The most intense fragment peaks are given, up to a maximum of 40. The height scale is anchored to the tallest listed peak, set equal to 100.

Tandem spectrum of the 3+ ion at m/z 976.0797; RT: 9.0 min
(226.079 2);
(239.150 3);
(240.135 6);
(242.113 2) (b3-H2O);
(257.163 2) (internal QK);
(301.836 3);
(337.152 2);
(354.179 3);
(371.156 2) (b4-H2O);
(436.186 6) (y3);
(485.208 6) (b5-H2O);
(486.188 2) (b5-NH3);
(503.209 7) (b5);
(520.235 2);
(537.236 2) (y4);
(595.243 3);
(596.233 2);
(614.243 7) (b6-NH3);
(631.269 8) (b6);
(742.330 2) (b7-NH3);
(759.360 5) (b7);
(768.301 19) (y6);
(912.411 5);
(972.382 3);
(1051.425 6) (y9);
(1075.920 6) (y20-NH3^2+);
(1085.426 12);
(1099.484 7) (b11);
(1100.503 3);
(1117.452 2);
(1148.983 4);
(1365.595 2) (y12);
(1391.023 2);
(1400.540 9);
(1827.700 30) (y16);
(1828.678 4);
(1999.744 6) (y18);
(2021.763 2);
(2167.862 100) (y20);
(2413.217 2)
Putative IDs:
- ASTENQKPAGN(+0.98)AC(+57.02)AC(+57.02)GTRPADAC(+57.02)TC(+57.02)EK | 85%
- another sequence or form | 15%
PTMs: deamidation on N11, carbamidomethylation on C13, carbamidomethylation on C15, carbamidomethylation on C23 and carbamidomethylation on C25
Molecular formula: C112H184N38O46S4
Share of listed intensity explained: 75%
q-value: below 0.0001
Protein match: DUF7871 domain-containing protein (SMACR_00721, A0A8S9A3T3)
Protein's organism: Sordaria macrospora
Measured neutral mass: 2925.217 Da

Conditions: This sample is of Sordaria macrospora origin. Recorded for this sample: strain: R19027 (wild type); genotype: wild type; genome: PRJNA391581; material: mycelium; time: 7 days; medium: BMM liquid medium; method: trypsin digestion, pH 8. Digestion was done with trypsin.